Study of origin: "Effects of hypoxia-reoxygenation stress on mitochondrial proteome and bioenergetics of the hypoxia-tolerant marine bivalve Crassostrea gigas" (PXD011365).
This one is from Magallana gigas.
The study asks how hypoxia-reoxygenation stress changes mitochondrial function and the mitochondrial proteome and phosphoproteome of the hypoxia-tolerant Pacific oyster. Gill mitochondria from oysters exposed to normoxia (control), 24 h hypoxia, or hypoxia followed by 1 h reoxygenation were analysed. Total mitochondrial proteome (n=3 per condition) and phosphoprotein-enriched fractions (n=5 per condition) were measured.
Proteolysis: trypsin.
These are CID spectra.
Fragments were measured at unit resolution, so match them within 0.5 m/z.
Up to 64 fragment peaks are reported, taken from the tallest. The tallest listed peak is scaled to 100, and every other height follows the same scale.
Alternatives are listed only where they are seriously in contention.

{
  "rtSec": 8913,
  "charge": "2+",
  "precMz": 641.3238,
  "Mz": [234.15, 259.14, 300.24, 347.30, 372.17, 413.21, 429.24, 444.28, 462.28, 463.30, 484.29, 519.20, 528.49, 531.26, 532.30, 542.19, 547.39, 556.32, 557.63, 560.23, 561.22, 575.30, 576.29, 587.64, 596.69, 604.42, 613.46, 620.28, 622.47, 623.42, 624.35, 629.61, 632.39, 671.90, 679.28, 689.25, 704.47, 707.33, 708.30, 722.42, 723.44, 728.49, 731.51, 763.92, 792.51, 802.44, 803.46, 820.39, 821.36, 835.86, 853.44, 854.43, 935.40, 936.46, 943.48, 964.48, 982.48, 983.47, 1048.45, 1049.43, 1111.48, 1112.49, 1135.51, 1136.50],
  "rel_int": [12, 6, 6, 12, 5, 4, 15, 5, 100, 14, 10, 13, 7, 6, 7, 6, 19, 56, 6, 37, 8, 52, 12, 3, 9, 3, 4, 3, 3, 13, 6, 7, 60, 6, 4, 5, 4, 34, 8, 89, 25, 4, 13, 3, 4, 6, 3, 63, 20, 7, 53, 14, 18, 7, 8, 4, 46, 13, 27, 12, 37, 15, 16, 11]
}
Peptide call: GIEEMFLDLSK (very strong)
Modifications: none | Error: +0.6 ppm | Bond coverage: 9 of 10 | Protein's organism: Magallana gigas | Observed mass: 1280.633 Da | Order not shown by the fragments: G1-I2
Fragment annotation: 234.15 = y2; 300.24 = b3; 347.30 = y3; 429.24 = b4; 444.28 = y4-H2O; 462.28 = y4; 463.30 = y4 13C; 532.30 = a5; 542.19 = b5-H2O; 547.39 = y9-H2O²⁺; 556.32 = y9²⁺; 560.23 = b5; 561.22 = b5 13C; 575.30 = y5; 576.29 = y5 13C; 632.39 = p-H2O²⁺; 679.28 = a6; 689.25 = b6-H2O; 704.47 = y6-H2O; 707.33 = b6; 708.30 = b6 13C; 722.42 = y6; 723.44 = y6 13C; 802.44 = b7-H2O; 803.46 = b7-H2O 13C; 820.39 = b7; 821.36 = b7 13C; 853.44 = y7; 854.43 = y7 13C; 935.40 = b8; 936.46 = b8 13C; 964.48 = y8-H2O; 982.48 = y8; 983.47 = y8 13C; 1048.45 = b9; 1049.43 = b9 13C; 1111.48 = y9; 1112.49 = y9 13C; 1135.51 = b10; 1136.50 = b10 13C